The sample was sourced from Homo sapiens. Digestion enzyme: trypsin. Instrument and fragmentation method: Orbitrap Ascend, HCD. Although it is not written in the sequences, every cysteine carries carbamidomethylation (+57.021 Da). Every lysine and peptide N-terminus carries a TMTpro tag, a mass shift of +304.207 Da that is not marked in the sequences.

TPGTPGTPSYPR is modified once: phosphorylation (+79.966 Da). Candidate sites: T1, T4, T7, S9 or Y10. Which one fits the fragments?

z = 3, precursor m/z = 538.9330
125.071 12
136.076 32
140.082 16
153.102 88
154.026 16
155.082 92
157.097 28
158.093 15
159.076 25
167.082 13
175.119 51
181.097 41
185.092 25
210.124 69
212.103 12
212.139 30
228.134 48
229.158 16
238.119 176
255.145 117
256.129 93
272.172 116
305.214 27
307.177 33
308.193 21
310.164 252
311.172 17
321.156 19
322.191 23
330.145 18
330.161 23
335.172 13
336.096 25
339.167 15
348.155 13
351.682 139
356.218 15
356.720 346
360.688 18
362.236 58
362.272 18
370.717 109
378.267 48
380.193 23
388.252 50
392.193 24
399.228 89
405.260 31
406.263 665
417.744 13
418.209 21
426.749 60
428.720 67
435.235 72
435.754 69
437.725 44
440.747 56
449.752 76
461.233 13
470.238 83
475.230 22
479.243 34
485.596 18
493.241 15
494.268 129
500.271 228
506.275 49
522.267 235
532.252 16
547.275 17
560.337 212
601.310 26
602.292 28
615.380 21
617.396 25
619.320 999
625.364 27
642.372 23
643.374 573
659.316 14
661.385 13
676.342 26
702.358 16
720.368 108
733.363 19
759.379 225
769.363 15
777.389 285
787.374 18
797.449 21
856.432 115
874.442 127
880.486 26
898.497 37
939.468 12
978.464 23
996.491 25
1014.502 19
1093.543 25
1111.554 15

The answer is T4, corresponding to TPGT[Phospho]PGTPSYPR. The ion evidence from b1 at 406.263 and b3 at 560.337 matches a modified T4 and not a modification on T1. The site that agrees with y6 at 720.368, y7 at 777.389 and y8 at 874.442 is T4 and not T7. The fragment evidence, y5²⁺ at 310.164, y5 at 619.320 and y7 at 777.389, agrees with T4 but not with S9.

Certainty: almost certain
Fragment assignments: 136.076: Imm-Y; 155.082: int. PG; 157.097: int. PS-CO; 158.093: y1-NH3; 159.076: int. GT; 167.082: int. PS-H2O; 175.119: y1; 185.092: int. PS; 238.119: int. PGT-H2O; 255.145: y2-NH3; 256.129: int. PGT; 272.172: y2; 305.214: intact tag; 310.164: y5²⁺; 330.145: int. PSY-H2O; 336.096: int. PGT[Phospho]; 348.155: int. PSY; 351.682: y6-H2O²⁺; 360.688: y6²⁺; 378.267: a1; 380.193: y7-H2O²⁺; 406.263: b1; 418.209: y3-NH3; 428.720: y8-H2O²⁺; 435.235: y3; 437.725: y8²⁺; 479.243: y9-H3PO4²⁺; 506.275: p-H3PO4³⁺; 522.267: y4; 560.337: b3; 601.310: y5-H2O; 602.292: y5-NH3; 619.320: y5; 643.374: b4-H3PO4; 702.358: y6-H2O; 720.368: y6; 759.379: y7-H2O; 777.389: y7; 797.449: b6-H3PO4; 856.432: y8-H2O; 874.442: y8; 898.497: b7-H3PO4; 978.464: b7-H2O; 1014.502: y10-H3PO4; 1111.554: y11-H3PO4